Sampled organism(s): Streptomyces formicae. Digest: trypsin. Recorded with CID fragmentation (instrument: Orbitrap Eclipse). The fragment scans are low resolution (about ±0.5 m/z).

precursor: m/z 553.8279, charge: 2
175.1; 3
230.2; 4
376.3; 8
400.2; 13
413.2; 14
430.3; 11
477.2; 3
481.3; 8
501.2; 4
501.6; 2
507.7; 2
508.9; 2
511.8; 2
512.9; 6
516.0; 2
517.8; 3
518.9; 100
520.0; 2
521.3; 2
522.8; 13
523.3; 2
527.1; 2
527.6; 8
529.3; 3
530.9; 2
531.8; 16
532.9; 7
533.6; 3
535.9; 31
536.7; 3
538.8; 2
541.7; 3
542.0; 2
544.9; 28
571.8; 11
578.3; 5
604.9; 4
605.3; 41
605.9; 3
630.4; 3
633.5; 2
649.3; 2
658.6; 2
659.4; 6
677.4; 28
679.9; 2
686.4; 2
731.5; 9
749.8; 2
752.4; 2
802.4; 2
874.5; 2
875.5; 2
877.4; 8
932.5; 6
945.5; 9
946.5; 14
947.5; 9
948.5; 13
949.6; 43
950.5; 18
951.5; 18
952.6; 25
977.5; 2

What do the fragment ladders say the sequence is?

The uncharged mass of the precursor at m/z 553.8279 (2+) is 1105.641 Da.

Reading from the C-terminal end, the y series starts at water plus a proton (19.018):
y1 175.1: +156.1 = R
y 430.3: +255.2 = a mass that would fit R + V
y 529.3: +99.0 = V
y 630.4: +101.1 = T
y 731.5: +101.1 = T
Last y -> MH+ (whole peptide): 375.1 = A with the terminal +304.21

From the N-terminus, the b series, with one proton (1.007) as its origin:
b1 376.3: +375.3 = A with the terminal +304.21
b2 477.2: +100.9 = T
b3 578.3: +101.1 = T
b4 677.4: +99.1 = V
b 932.5: +255.1 = a mass that would fit R + V
Final b -> MH+ less water: 156.1 = R

Putting the steps together: [+304.2071]-ATTV(255.1 Da)R. This is not a full sequence.

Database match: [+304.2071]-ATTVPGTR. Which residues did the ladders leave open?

255.1 Da is PGT, whose residues add up to 255.122.
The whole peptide comes to 1105.642 Da, against 1105.641 measured.

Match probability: 95%
Peak assignments:
175.1 → y1
376.3 → b1
413.2 → y4-NH3
430.3 → y4
477.2 → b2
529.3 → y5
544.9 → prec-H2O 2+
578.3 → b3
630.4 → y6
659.4 → b4-H2O
677.4 → b4
731.5 → y7
932.5 → b7